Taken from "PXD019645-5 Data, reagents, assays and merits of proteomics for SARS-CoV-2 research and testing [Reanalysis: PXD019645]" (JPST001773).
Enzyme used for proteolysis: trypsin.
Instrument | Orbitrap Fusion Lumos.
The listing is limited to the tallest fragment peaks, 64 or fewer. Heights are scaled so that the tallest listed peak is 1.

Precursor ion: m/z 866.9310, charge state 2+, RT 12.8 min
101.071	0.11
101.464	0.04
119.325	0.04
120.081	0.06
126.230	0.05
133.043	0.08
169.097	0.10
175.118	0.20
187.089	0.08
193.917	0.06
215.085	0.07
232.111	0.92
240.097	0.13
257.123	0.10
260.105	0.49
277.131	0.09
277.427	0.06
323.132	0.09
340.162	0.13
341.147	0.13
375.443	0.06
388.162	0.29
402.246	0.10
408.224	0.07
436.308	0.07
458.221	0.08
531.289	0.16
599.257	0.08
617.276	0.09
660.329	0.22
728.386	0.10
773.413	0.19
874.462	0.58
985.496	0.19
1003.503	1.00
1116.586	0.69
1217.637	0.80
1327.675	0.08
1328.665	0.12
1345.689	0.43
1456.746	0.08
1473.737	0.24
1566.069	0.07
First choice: C[Carbamidomethyl]VQQTIETIEENIR
Match confidence: very high, 99%
Lower-ranked matches: nothing close
Modified residues: carbamidomethylation on C1
Elemental formula: C71H121N21O27S
Mass error: +0.7 ppm
Matched intensity: 81%
Bond coverage: 11 of 13
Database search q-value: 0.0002
Neutral mass: 1731.847 Da
Matched peaks:
101.071	0.11 (imm(Q))
101.464	0.04 (unassigned)
119.325	0.04 (unassigned)
120.081	0.06 (unassigned)
126.230	0.05 (unassigned)
133.043	0.08 (a1)
169.097	0.10 (unassigned)
175.118	0.20 (y1)
187.089	0.08 (unassigned)
193.917	0.06 (unassigned)
215.085	0.07 (unassigned)
232.111	0.92 (a2)
240.097	0.13 (unassigned)
257.123	0.10 (int. QQ)
260.105	0.49 (b2)
277.131	0.09 (unassigned)
277.427	0.06 (unassigned)
323.132	0.09 (unassigned)
340.162	0.13 (unassigned)
341.147	0.13 (unassigned)
375.443	0.06 (unassigned)
388.162	0.29 (b3)
402.246	0.10 (y3)
408.224	0.07 (unassigned)
436.308	0.07 (unassigned)
458.221	0.08 (unassigned)
531.289	0.16 (y4)
599.257	0.08 (b5-H2O)
617.276	0.09 (b5)
660.329	0.22 (y5)
728.386	0.10 (unassigned)
773.413	0.19 (y6)
874.462	0.58 (y7)
985.496	0.19 (y8-H2O)
1003.503	1.00 (y8)
1116.586	0.69 (y9)
1217.637	0.80 (y10)
1327.675	0.08 (y11-H2O)
1328.665	0.12 (y11-NH3)
1345.689	0.43 (y11)
1456.746	0.08 (unassigned)
1473.737	0.24 (y12)
1566.069	0.07 (unassigned)